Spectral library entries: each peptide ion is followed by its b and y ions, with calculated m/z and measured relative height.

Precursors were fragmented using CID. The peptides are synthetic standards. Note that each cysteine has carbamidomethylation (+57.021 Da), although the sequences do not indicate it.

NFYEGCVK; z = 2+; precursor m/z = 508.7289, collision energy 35
(755.339,100) = y(6)
(262.119,25) = b(2)
(592.276,21) = y(5)
(425.182,12) = b(3)
(463.233,12) = y(4)
(554.225,6) = b(4)
(451.707,5) = y(7)²⁺
(870.345,2) = b(7)

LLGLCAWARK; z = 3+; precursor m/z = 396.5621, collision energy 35
(481.255,100) = y(8)²⁺
(537.797,12) = y(9)²⁺
(227.175,9) = b(2)

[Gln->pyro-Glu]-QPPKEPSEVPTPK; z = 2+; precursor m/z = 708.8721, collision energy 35
(854.462,100) = y(8)
(563.282,41) = b(5)
(604.830,22) = y(11)²⁺
(983.504,18) = y(9)
(975.478,17) = b(9)
(541.334,15) = y(5)
(1173.579,12) = b(11)
(876.410,11) = b(8)
(442.266,8) = y(4)
(244.166,7) = y(2)
(1208.652,3) = y(11)
(209.092,2) = b(2)
(434.240,2) = b(4)
(757.409,2) = y(7)
(345.213,1) = y(3)
(587.293,1) = b(11)²⁺
(670.377,1) = y(6)
(1072.531,1) = b(10)
(1111.599,1) = y(10)

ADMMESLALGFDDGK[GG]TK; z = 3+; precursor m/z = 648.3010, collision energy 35
(747.875,100) = y(13)²⁺
(878.916,58) = y(15)²⁺
(813.396,54) = y(14)²⁺
(683.354,27) = y(12)²⁺
(936.429,18) = y(16)²⁺
(318.112,10) = b(3)
(547.320,10) = y(4)
(981.464,10) = y(8)
(491.235,8) = y(8)²⁺
(639.838,8) = y(11)²⁺
(777.374,7) = y(6)
(578.195,6) = b(5)
(449.152,4) = b(4)
(462.725,4) = y(7)²⁺
(662.347,4) = y(5)
(778.311,4) = b(7)
(849.348,4) = b(8)
(924.442,4) = y(7)
(898.895,3) = b(16)²⁺
(187.071,2) = b(2)
(665.227,2) = b(6)
(962.432,2) = b(9)
(1019.454,2) = b(10)
(1094.548,2) = y(9)
(248.160,1) = y(2)
(331.677,1) = y(5)²⁺
(389.190,1) = y(6)²⁺
(490.298,1) = y(3)
(1165.585,1) = y(10)

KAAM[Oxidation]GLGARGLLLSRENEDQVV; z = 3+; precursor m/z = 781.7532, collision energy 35
(1064.052,100) = b(20)²⁺
(1000.023,73) = b(19)²⁺
(1108.079,62) = y(21)²⁺
(1072.560,35) = y(20)²⁺
(1113.587,24) = b(21)²⁺
(1075.501,19) = y(9)
(878.471,16) = y(16)²⁺
(963.524,16) = y(18)²⁺
(942.510,14) = b(18)²⁺
(1037.042,11) = y(19)²⁺
(578.337,5) = b(12)²⁺
(634.879,5) = b(13)²⁺
(645.339,5) = b(7)
(678.395,5) = b(14)²⁺
(935.013,5) = y(17)²⁺
(716.376,3) = b(8)
(820.967,3) = b(16)²⁺

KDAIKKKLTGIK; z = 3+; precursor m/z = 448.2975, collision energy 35
(607.895,100) = y(11)²⁺
(598.890,70) = b(11)²⁺
(550.382,23) = y(10)²⁺
(394.274,18) = y(7)²⁺
(531.350,15) = y(5)
(659.445,14) = y(6)
(428.250,13) = b(4)
(556.345,10) = b(5)
(418.266,9) = y(4)
(514.863,9) = y(9)²⁺
(406.771,8) = b(7)²⁺
(330.226,6) = y(6)²⁺
(342.724,6) = b(6)²⁺
(147.113,5) = y(1)
(542.348,5) = b(10)²⁺
(244.129,4) = b(2)
(458.321,4) = y(8)²⁺
(684.440,4) = b(6)
(787.540,4) = y(7)
(130.602,3) = y(2)²⁺
(513.837,3) = b(9)²⁺
(317.218,2) = y(3)
(463.313,1) = b(8)²⁺